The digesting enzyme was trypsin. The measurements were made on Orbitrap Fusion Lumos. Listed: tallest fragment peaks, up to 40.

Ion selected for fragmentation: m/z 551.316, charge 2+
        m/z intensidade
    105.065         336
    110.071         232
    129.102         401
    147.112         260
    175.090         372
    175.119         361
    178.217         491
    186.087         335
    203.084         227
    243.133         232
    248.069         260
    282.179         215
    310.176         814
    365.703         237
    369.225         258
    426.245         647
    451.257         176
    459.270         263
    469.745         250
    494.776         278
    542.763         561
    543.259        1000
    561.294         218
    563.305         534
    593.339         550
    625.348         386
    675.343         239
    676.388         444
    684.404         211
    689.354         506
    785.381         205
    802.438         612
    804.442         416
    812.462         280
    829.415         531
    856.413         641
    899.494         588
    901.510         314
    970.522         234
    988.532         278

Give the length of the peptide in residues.
9 residues.

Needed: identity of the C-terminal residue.
Arginine [R].

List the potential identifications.
* ISVLQEEKR, probability 98%

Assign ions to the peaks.
175.119 is y1, 561.294 is y4, 689.354 is y5, 802.438 is y6, 901.510 is y7, 451.257 is y7++, 988.532 is y8, 494.776 is y8++, 970.522 is y8-H2O, 282.179 is b3-H2O

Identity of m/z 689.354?
The peak at m/z 689.354 is the ion y5, which here means the last 5 residues (QEEKR), charge 1+.

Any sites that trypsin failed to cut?
Count: 1. Location: after K8.

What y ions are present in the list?
y1, y4, y5, y6, y7 and y8.